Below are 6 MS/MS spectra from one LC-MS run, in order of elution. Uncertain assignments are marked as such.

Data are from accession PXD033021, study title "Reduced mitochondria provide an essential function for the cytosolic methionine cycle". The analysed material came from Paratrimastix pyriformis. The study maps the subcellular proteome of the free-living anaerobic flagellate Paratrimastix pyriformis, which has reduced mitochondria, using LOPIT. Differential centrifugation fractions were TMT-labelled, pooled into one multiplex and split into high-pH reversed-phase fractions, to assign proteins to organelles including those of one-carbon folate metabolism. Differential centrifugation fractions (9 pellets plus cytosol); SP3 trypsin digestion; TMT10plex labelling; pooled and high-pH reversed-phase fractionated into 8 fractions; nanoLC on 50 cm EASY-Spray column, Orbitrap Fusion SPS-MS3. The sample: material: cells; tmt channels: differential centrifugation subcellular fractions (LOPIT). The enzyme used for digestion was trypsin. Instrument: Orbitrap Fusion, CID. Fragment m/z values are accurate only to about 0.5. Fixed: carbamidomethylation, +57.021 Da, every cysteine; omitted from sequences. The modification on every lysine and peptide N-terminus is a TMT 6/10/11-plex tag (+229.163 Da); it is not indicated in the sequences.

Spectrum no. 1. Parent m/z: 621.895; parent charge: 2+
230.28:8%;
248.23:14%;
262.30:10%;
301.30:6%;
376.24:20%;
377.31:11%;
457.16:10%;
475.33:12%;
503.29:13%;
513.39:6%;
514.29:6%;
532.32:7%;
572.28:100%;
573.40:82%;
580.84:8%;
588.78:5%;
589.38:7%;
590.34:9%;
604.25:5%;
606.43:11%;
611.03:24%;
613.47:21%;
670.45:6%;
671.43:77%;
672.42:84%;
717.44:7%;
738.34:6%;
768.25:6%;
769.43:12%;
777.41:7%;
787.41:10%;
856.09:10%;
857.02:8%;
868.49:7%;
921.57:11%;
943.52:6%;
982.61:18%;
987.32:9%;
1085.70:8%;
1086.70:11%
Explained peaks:
376.24,y1 +K
475.33,y2 +V
671.43,y4 +PV
301.30,b1 +A
457.16,b3 +GV
572.28,b4 +D
769.43,y5-NH3
868.49,y6-NH3
Top hit: AGVDPVVK
Estimated confidence: 70%
Alternative assignments: something else 30%

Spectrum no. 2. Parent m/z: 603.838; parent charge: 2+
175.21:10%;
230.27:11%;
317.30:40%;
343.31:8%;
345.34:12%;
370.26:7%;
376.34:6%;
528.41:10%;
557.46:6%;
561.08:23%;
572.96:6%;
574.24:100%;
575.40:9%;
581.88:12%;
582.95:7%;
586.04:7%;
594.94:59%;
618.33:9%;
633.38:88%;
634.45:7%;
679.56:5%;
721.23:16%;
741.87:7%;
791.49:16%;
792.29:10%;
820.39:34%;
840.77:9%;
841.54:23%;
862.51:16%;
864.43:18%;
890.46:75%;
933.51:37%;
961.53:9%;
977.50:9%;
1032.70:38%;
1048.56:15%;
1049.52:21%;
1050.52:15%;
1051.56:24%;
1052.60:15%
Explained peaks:
175.21,y1 +R
633.38,y5
862.51,y7 +ND
345.34,b1 +D
574.24,b3 +ND
721.23,b4 +F
820.39,b5 +V
933.51,b6 +L
1032.70,b7 +V
370.26,y3-NH3
557.46,b3-NH3
317.30,a1 or y5++
594.94,precursor-H2O++
575.40,b3 isotope
634.45,y5 isotope
Top hit: DNDFVLVR
Estimated confidence: 85%
Alternative assignments: something else 15%
Modifications: only the fixed ones
Formula: C51[13C]4H88N13[15N]O16
Taxon: Paratrimastix pyriformis
Order not shown by the fragments: N2-D3

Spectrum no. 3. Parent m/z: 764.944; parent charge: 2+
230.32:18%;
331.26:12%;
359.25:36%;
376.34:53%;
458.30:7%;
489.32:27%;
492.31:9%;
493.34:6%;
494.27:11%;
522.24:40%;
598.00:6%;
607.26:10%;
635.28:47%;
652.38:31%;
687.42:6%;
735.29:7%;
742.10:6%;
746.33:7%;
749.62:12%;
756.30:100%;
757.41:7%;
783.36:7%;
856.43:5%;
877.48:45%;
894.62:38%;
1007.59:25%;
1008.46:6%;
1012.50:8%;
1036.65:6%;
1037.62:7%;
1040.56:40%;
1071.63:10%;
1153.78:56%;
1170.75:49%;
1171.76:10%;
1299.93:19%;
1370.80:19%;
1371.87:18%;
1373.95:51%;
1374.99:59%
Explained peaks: -
Top hit: no confident match

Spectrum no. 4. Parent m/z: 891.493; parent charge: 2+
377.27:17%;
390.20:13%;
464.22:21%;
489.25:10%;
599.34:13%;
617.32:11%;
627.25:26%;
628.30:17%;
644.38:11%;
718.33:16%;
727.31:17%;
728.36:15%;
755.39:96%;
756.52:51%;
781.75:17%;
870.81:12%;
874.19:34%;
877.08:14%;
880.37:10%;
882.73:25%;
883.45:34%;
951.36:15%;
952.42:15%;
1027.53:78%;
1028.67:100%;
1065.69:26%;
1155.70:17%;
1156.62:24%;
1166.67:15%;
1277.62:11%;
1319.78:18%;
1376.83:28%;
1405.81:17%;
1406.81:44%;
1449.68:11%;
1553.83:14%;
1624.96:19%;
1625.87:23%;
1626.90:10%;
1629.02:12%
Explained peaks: -
Top hit: unidentified

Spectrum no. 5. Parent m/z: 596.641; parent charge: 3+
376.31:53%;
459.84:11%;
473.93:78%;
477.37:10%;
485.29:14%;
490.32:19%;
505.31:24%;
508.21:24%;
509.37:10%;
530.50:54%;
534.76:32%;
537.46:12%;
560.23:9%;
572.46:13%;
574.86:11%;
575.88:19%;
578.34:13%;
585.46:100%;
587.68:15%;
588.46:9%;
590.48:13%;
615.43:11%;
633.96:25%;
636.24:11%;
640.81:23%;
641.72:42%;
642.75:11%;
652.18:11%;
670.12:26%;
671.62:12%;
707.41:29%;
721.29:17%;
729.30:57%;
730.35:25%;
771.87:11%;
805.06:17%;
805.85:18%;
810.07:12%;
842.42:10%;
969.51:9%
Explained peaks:
729.30,y6
842.42,y7 +L
640.81,y11++
508.21,b2 +YD
473.93,b6++
530.50,b7++ +L
707.41,b10++ +PWA
771.87,b11++ +E
490.32,y8++ or b2-H2O
509.37,b2 isotope
730.35,y6 isotope
Top hit: YDIGMHLPWAEAR
Estimated confidence: 90%
Modifications: only the fixed ones
Formula: C79[13C]4H123N20[15N]O21S
Taxon: Paratrimastix pyriformis
Order not shown by the fragments: Y1-D2, I3-H6, P8-A10, A12-R13

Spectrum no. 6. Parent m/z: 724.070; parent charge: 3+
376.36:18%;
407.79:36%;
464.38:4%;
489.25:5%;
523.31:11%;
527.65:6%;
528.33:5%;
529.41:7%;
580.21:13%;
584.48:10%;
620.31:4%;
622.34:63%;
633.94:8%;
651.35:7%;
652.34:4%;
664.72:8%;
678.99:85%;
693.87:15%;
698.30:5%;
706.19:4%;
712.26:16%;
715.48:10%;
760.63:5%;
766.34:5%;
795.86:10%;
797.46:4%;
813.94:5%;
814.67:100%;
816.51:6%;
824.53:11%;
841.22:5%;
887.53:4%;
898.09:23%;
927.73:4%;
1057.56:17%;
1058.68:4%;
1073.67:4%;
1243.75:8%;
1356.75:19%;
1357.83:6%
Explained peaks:
376.36,y1 +K
523.31,y2 +F
580.21,y3 +G
651.35,y4 +A
766.34,y5 +D
816.51,b6
887.53,b7 +A
1073.67,b8 +W
760.63,b12++
795.86,b13++ +A
824.53,b14++ +G
898.09,b15++ +F
528.33,b8-H2O++
693.87,b11-H2O++
Top hit: LFVGGIAWETTDAGFK
Estimated confidence: 90%
Modifications: only the fixed ones
Formula: C97[13C]8H158N20[15N]2O27
Taxon: Paratrimastix pyriformis
Order not shown by the fragments: L1-I6, E9-T11